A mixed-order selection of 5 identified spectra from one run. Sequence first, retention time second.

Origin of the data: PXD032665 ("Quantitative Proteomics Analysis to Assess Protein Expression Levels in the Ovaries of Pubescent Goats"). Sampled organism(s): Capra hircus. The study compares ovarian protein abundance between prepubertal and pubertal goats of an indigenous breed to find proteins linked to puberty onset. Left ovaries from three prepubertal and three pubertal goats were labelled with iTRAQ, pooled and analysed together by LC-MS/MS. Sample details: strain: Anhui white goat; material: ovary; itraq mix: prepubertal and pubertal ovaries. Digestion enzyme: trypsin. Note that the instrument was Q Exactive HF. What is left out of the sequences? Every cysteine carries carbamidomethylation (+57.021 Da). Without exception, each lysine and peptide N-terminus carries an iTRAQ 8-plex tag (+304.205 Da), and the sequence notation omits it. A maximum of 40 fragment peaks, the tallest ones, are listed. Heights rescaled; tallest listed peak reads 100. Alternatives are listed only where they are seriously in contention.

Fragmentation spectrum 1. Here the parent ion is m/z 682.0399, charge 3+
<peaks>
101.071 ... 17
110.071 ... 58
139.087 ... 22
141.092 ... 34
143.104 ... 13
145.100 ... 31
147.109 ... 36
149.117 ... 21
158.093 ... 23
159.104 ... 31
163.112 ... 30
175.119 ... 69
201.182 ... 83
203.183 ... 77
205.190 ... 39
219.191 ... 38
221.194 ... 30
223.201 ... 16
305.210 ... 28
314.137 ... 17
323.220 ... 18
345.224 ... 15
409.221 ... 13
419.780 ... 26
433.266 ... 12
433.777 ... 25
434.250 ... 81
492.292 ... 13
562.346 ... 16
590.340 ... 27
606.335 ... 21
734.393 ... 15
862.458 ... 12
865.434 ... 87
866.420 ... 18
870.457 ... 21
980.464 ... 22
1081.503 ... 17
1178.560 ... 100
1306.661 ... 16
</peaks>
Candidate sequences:
1. EKPTDMQNFGLR: confident
Identified fragments: 101.071: immonium Q | 158.093: y1-NH3 | 175.119: y1 | 305.210: cleaved tag | 314.137: PTD internal | 345.224: y3 | 433.777: b2 2+ | 434.250: b1 | 492.292: y4 | 590.340: b5 2+ | 606.335: y5 | 734.393: y6 | 865.434: y7 | 980.464: y8 | 1081.503: y9 | 1178.560: y10
Eluted at 35.9 min

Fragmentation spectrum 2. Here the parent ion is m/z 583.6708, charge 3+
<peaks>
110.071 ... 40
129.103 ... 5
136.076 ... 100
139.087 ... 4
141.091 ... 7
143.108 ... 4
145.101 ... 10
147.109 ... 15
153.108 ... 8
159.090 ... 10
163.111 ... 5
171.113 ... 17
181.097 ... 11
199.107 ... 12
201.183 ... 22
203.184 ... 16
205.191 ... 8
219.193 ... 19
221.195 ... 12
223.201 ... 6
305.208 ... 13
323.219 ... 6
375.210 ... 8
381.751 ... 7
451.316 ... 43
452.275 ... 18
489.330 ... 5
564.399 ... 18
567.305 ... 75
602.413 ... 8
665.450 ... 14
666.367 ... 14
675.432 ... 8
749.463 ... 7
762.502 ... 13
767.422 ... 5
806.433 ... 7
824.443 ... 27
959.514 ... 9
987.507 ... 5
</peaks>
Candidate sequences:
1. FDVTGYPTIK: confident
Identified fragments: 136.076: immonium Y | 171.113: PT-CO internal | 181.097: PT-H2O internal | 199.107: PT internal | 305.208: cleaved tag | 381.751: y4 2+ | 451.316: y1 | 452.275: b1 | 564.399: y2 | 567.305: b2 | 665.450: y3 | 666.367: b3 | 762.502: y4 | 767.422: b4 | 806.433: b5-H2O | 824.443: b5 | 959.514: a6 | 987.507: b6
Eluted at 44.8 min

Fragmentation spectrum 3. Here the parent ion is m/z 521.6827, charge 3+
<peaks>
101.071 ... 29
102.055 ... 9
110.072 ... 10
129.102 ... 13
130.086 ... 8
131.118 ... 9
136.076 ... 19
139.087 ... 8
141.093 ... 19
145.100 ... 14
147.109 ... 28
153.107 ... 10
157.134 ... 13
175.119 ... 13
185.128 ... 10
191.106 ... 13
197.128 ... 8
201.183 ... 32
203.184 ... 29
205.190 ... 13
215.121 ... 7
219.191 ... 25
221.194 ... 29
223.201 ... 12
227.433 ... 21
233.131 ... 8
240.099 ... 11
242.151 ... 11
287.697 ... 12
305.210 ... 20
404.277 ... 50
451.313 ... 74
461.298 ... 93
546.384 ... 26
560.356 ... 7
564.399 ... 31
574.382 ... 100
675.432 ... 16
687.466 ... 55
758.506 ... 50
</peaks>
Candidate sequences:
1. VGILAIQLK: confident
Identified fragments: 101.071: immonium Q | 157.134: LA-CO internal | 185.128: LA internal | 305.210: cleaved tag | 404.277: b1 | 451.313: y1 | 461.298: b2 | 546.384: a3 | 564.399: y2 | 574.382: b3 | 675.432: y3-NH3 | 687.466: b4 | 758.506: b5
Eluted at 54.1 min

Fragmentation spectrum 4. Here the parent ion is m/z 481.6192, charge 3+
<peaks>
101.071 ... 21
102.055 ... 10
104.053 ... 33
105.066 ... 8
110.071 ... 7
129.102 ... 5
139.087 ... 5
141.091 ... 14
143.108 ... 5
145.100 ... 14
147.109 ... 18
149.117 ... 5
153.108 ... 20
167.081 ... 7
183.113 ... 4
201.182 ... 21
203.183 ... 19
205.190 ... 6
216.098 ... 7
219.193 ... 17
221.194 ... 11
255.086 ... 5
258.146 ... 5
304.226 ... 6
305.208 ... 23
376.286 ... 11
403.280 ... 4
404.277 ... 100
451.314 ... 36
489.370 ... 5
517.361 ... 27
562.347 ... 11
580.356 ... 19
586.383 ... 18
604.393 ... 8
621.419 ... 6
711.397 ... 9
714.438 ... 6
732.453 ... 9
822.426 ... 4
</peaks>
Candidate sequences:
1. VLSQMEK: confident
Identified fragments: 101.071: immonium Q | 102.055: immonium E | 104.053: immonium M | 216.098: SQ internal | 305.208: cleaved tag | 376.286: a1 | 404.277: b1 | 451.314: y1 | 489.370: a2 | 517.361: b2 | 562.347: y2-H2O | 580.356: y2 | 586.383: b3-H2O | 604.393: b3 | 711.397: y3 | 714.438: b4-H2O | 732.453: b4 | 822.426: y4-NH3
Eluted at 37.1 min

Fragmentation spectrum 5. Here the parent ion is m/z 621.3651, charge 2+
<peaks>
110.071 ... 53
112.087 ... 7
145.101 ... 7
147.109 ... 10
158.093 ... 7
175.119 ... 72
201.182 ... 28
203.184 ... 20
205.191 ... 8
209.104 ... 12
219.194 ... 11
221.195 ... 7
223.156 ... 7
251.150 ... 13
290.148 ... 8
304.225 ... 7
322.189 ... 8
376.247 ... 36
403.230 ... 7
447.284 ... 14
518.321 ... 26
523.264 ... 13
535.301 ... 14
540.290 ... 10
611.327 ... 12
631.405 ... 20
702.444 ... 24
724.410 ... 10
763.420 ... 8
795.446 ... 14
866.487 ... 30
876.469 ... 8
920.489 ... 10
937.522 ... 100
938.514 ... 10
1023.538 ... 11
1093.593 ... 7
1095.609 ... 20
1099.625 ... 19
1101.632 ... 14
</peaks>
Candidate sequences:
1. AAALAHLDR: confident
Identified fragments: 110.071: immonium H | 112.087: immonium R-NH3 | 158.093: y1-NH3 | 175.119: y1 | 209.104: AH internal | 223.156: HL-CO internal | 251.150: HL internal | 290.148: y2 | 322.189: LAH internal | 376.247: b1 | 403.230: y3 | 447.284: b2 | 518.321: b3 | 523.264: y4-NH3 | 540.290: y4 | 611.327: y5 | 631.405: b4 | 702.444: b5 | 724.410: y6 | 795.446: y7 | 866.487: y8
Eluted at 33.1 min